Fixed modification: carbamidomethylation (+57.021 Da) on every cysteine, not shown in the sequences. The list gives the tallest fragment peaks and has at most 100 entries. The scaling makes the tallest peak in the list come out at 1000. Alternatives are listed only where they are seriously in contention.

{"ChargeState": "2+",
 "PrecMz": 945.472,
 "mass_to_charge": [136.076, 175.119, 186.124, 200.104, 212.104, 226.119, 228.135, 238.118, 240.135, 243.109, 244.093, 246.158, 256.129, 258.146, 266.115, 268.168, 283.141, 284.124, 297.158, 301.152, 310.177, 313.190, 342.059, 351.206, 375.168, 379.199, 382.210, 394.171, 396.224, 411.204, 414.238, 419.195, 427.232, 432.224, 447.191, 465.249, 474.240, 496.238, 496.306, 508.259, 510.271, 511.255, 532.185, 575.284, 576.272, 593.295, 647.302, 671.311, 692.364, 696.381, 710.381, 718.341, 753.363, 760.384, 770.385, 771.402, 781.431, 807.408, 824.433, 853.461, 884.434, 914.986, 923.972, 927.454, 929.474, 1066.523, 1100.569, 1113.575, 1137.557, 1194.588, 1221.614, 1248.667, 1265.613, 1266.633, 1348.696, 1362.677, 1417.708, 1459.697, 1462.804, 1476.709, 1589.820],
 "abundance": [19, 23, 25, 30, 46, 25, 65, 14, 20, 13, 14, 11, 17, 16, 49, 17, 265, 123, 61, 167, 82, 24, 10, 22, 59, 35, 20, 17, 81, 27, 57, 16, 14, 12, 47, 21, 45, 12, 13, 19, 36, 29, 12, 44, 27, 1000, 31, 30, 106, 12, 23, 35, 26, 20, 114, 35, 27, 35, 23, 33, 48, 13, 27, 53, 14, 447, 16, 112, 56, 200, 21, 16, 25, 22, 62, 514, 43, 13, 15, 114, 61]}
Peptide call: EK(carb)INPAGAPNYVPGEYK (probable, 90%)
Molecular formula: C85H128N22O27; Calculated monoisotopic mass: 1888.9319 Da; Matched intensity: 76%; Organism: Enterobacter cloacae; Precursor neutral mass: 1888.929 Da
Peak labels: {"593.30": "y5", "1362.68": "y13", "1066.52": "y9", "283.14": "b2-H2O", "1194.59": "y11", "301.15": "b2", "284.12": "b2-NH3", "1476.71": "y14", "692.36": "y6", "310.18": "y2", "396.22": "b3-H2O", "228.14": "int(IN)", "297.16": "int(PAGA)", "1589.82": "y15", "375.17": "int(PNY)", "414.24": "b3", "1137.56": "y10", "447.19": "int(PGEY)", "212.10": "int(NP)", "474.24": "int(PNYV)", "575.28": "y5-H2O", "510.27": "b4-H2O", "807.41": "b8-NH3", "200.10": "int(AGA)", "511.26": "b4-NH3", "576.27": "y5-NH3", "226.12": "int(PAG)", "1265.61": "y12", "824.43": "b8", "1266.63": "y12 iso1", "508.26": "int(PAGAPN)", "136.08": "immonium Y", "1459.70": "y14-NH3", "696.38": "b6", "496.24": "y4"}

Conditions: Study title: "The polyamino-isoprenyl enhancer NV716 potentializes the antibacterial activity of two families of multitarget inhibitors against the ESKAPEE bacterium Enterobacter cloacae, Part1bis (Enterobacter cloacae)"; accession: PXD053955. Species: Enterobacter cloacae. Conditions of this sample: strain: ATCC 23355; material: cell lysate; extract: streptavidin enrichment of click-labelled proteins. The protease here was trypsin. Mass spectrometer: Q Exactive Plus. Fragment m/z values are singly charged equivalents where a charge could be assigned, and as recorded otherwise.